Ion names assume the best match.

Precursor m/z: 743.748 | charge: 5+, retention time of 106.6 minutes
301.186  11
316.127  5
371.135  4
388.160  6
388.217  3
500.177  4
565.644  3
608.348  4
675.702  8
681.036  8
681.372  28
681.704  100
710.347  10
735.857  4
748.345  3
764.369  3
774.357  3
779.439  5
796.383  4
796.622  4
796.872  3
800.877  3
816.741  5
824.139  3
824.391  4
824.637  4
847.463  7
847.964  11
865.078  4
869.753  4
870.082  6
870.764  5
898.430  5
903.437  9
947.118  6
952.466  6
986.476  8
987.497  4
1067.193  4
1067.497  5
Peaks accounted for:
301.186 y3
388.217 y4
869.753 y23³⁺
903.437 y24³⁺
952.466 y25³⁺
388.160 b3
371.135 b3-NH3
500.177 b4-NH3
870.082 y23³⁺ M+1
Possible sequences:
1. SNWEAGNTFTC[Carbamidomethyl]SVLHEGLHNH[Oxidation]HTEKSLSHSPGK (0.05)
2. SNWEAGNTFTC[Carbamidomethyl]SVLHEGLH[Oxidation]NHHTEKSLSHSPGK (0.05)
3. SNWEAGNTFTC[Carbamidomethyl]SVLHEGLHNHH[Oxidation]TEKSLSHSPGK (0.05)
4. SNWEAGNTFTC[Carbamidomethyl]SVLH[Oxidation]EGLHNHHTEKSLSHSPGK (0.05)
Neutral mass: 3713.704 Da

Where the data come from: The study's record names Homo sapiens and Mus musculus. enzyme=trypsin. Measured on Q Exactive.